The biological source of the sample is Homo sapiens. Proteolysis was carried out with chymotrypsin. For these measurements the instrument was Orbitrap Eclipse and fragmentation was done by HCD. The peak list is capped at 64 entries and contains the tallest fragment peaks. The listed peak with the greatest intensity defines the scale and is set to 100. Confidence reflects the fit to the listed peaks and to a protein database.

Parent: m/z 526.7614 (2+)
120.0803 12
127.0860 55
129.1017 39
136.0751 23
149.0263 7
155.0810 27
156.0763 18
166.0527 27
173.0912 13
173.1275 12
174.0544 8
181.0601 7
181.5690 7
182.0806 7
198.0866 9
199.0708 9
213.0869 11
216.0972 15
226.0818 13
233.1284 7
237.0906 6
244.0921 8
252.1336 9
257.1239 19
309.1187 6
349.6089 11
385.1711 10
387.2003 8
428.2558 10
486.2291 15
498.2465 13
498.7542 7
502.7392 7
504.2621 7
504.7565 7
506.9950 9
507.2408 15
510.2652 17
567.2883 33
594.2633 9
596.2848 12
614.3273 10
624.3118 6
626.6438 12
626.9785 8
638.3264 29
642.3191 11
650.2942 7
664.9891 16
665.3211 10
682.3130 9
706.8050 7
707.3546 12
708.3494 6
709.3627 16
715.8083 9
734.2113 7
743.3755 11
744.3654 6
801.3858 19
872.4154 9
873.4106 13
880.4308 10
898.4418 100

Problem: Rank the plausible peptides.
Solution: {"GPPYAGPGVTH": "99%"}

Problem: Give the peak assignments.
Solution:
127.0860	a2
136.0751	imm Y
155.0810	b2
156.0763	y1
252.1336	b3
257.1239	y2
486.2291	b5
498.2465	y10(2+)
510.2652	y5
567.2883	y6
638.3264	y7
801.3858	y8
880.4308	y9-H2O
898.4418	y9

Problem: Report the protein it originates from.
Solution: Pleckstrin homology domain-containing family B member 1 (PLEKHB1, Q9UF11), residues 194 to 204.

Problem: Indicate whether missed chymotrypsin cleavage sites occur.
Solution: 1, after Y4.

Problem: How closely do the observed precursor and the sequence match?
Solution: The error is -0.4 ppm relative to the theoretical m/z of 526.7616.